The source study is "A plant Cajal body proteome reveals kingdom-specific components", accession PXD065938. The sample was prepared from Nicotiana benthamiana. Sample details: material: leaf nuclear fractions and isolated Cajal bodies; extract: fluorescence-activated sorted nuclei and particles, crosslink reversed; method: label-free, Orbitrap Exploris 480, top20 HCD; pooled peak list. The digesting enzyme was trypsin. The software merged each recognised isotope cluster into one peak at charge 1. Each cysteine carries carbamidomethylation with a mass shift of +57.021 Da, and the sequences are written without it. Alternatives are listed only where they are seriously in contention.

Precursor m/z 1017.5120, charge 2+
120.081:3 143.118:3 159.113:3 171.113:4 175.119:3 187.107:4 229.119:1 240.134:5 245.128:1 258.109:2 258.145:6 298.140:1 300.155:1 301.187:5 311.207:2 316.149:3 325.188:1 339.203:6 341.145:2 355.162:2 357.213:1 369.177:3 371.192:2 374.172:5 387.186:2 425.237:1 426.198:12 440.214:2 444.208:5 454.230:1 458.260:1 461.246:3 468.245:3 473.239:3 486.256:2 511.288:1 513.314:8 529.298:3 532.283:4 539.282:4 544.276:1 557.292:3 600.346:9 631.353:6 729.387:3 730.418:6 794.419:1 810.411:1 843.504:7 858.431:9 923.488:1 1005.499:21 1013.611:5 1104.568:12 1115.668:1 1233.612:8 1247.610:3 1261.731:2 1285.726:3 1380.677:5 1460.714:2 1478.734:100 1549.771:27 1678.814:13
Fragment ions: 175.119 -> y1 +R; 513.314 -> y4 +PQL; 600.346 -> y5 +S; 729.387 -> y6 +E; 858.431 -> y7 +E; 1005.499 -> y8 +F; 1104.568 -> y9 +V; 1233.612 -> y10 +E; 1380.677 -> y11 +F; 171.113 -> b2 +GI; 258.145 -> b3 +S; 357.213 -> b4 +V; 486.256 -> b5 +E; 557.292 -> b6 +A; 544.276 -> y9-NH3^2; 1460.714 -> y12-NH3; 240.134 -> b3-H2O; 339.203 -> b4-H2O; 468.245 -> b5-H2O; 539.282 -> b6-H2O; 143.118 -> a2; 458.260 -> a5; 529.298 -> a6; 298.140 -> int. EAP; 300.155 -> int. VEA; 316.149 -> int. SVE; 374.172 -> int. PFE; 387.186 -> int. SVEA; 473.239 -> int. PFEV; 120.081 -> immonium F
Peptide: GISVEAPFEVFEESPQLR
Conf.: near certain, 99%
Modifications: none
Chemical formula: C92H140N22O30
Explained intensity: 37%
Backbone bonds with an ion: 14 of 17
Order not shown by the fragments: G1-I2, P15-L17